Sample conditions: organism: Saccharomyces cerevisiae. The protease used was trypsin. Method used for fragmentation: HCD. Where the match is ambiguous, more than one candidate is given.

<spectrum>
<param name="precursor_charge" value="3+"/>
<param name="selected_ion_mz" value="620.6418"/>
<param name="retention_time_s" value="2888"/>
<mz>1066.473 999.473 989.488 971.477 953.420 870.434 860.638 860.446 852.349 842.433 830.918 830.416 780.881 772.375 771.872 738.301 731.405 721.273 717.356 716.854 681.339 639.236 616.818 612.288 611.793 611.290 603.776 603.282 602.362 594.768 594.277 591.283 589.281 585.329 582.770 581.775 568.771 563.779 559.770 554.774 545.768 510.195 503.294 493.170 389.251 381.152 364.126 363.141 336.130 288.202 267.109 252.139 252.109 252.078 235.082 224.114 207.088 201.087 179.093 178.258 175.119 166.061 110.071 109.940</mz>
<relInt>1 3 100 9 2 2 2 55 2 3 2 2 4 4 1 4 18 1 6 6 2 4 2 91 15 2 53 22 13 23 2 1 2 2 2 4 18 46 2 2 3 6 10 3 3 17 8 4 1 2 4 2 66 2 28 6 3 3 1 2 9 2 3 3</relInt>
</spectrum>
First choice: EAVQAENADKVEDASRK, probability 90%
Modifications: none
Theoretical neutral mass: 1858.9021 Da
Precursor mass error: +0.8 ppm
Bonds covered: 5 of 16
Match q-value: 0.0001
Measured neutral mass: 1858.904 Da
Matched peaks:
ion	m/z
y11++	616.818
y12++ +E	681.339
y13++ +A	716.854
y14++ +Q	780.881
y15++ +V	830.416
b2 +EA	201.087
y14-H2O++	771.872
y14-NH3++	772.375
y13++ iso1	717.356
y15++ iso1	830.918
Likely also present: NHEEEVNTLR, 2+, precursor 620.80. Ions: y1 175.119, b2 252.109, y2 288.202, b3 381.152, y3 389.251, y4 503.294, b4 510.195, y5 602.362, b5 639.236, y6 731.405, b6 738.301, b7 852.349, y7 860.446, y8 989.488, b9 1066.473